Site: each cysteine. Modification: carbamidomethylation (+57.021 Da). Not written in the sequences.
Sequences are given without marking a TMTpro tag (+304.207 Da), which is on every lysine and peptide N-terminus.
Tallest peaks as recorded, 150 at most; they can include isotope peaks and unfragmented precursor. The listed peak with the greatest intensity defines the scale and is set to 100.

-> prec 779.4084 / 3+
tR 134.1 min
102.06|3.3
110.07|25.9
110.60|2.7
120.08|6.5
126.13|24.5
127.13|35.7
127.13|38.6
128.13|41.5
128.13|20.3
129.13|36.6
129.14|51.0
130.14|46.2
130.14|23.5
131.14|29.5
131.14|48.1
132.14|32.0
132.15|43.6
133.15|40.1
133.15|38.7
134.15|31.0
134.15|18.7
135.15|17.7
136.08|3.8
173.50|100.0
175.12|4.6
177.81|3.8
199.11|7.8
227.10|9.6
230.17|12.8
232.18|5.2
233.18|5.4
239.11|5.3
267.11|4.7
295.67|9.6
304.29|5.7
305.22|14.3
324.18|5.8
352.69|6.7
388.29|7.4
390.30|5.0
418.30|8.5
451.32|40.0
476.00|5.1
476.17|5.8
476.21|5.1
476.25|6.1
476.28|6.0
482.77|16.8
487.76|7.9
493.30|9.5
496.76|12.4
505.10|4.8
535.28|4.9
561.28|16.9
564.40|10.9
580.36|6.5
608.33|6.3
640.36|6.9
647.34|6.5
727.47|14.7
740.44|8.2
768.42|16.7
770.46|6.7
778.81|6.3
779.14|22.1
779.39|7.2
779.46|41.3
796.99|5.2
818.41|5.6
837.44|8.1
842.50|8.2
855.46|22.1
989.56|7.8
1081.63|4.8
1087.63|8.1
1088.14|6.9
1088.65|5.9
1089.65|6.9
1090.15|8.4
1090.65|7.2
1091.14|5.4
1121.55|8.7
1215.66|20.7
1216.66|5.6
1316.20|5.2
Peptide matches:
#1 STFQSHEPEFDYLK - near certain
Modified residues: only the fixed ones | Elemental formula: C95[13C]14H160N20[15N]4O32 | Calculated mass: 2335.1982 Da | Precursor mass error: +2.2 ppm | Share of listed intensity explained: 69% | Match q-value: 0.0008 | Precursor neutral mass: 2335.203 Da
Peak assignments:
y1: 451.32
y2: 564.40
y3: 727.47
y4: 842.50
y5: 989.56
y7: 1215.66
y7 2+: 608.33
b2: 493.30
b3: 640.36
b4: 768.42
b5: 855.46
b6 2+: 496.76
b7: 1121.55
b7 2+: 561.28
b5-H2O: 837.44
b6-H2O 2+: 487.76
internal-EP-CO: 199.11
internal-EP: 227.10
internal-HE-CO: 239.11
internal-HE: 267.11
imm(E): 102.06
imm(H): 110.07
imm(F): 120.08
imm(Y): 136.08
tag ion: 305.22
reporter: 126.13
reporter: 127.13
reporter: 127.13
reporter: 128.13
reporter: 128.13
reporter: 129.13
reporter: 129.14
reporter: 130.14
reporter: 130.14
reporter: 131.14
reporter: 131.14
reporter: 132.14
reporter: 132.15
reporter: 133.15
reporter: 133.15
reporter: 134.15
reporter: 134.15
reporter: 135.15
y7 iso1: 1216.66

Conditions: organism=Mus musculus. Protease: trypsin. The spectra come from Orbitrap Fusion, and fragmentation was by HCD.